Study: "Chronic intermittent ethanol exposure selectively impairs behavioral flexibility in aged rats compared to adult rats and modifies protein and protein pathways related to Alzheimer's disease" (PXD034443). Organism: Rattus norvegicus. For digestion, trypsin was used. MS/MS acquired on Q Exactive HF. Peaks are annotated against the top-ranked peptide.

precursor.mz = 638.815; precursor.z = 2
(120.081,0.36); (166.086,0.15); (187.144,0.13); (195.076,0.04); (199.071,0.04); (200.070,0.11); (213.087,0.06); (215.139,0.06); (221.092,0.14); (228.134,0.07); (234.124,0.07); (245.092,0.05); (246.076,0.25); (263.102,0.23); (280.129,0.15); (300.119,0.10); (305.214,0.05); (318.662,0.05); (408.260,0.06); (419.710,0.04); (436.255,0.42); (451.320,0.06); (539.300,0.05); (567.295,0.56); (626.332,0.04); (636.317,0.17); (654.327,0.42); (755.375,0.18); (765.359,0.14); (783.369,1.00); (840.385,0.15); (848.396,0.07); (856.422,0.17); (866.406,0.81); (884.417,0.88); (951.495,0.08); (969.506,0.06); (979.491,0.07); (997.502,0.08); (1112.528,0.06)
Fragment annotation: 120.081 is F immonium, 166.086 is y1, 187.144 is int. TL-CO, 215.139 is int. TL, 228.134 is int. LN, 263.102 is y2-NH3, 280.129 is y2, 305.214 is intact tag, 408.260 is a1, 436.255 is b1, 539.300 is a2, 567.295 is b2, 626.332 is a3, 636.317 is b3-H2O, 654.327 is b3, 755.375 is a4, 765.359 is b4-H2O, 783.369 is b4, 856.422 is a5, 866.406 is b5-H2O, 884.417 is b5, 969.506 is a6, 979.491 is b6-H2O, 997.502 is b6
Top hit: (+304.21)-MMSETLNF
Assignment confidence: very high
Formula: C49[13C]7H90N10[15N]2O17S2
Cleavages seen: 7 of 7
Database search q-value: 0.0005
From protein: Carboxypeptidase E (Cpe, P15087)
Taxon: Rattus norvegicus
Neutral mass: 1275.615 Da
Residues whose order the peaks leave open: none